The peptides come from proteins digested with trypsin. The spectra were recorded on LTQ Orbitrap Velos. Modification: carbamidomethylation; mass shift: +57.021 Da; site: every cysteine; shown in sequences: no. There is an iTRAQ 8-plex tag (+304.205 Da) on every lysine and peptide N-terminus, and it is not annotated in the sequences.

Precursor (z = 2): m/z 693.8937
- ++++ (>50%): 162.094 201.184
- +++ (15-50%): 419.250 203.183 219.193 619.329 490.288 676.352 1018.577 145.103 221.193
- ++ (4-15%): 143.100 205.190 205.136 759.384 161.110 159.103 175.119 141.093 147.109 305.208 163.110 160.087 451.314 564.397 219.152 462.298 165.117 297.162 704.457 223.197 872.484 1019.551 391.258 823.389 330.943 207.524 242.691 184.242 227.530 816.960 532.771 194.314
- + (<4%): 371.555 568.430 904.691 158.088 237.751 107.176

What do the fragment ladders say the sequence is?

With a charge of 2+, the precursor at m/z 693.8937 amounts to 1385.773 Da as a neutral molecule.

With a proton (1.007) as the starting point, the b ladder from the N-terminus reads:
b1 419.250: +418.243 = N with the terminal +304.21
b2 490.288: +71.038 = A
b3 619.329: +129.041 = E
b4 676.352: +57.023 = G
b5 823.389: +147.037 = M(+15.99)
The gap from the last b ion to the whole peptide (MH+, less water) is 545.38, which corresponds to a gap that fits K(+304.21) + L/I (order open)

So far the sequence reads NAEGM[Oxidation](545.38 Da), with masses in place of the unread parts.

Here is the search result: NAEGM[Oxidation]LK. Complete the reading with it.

- LK[iTRAQ8plex]: calculated 545.384, observed 545.38
The peptide's calculated mass is 1385.780 Da.

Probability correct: 99%
Marked peaks: cleaved tag (305.21), a1 (391.26), b1 (419.25), y1 (451.31), a2 (462.30), b2 (490.29), y2 (564.40), b3 (619.33), b4 (676.35), y4-64 (704.46), b5-64 (759.38), b5 (823.39)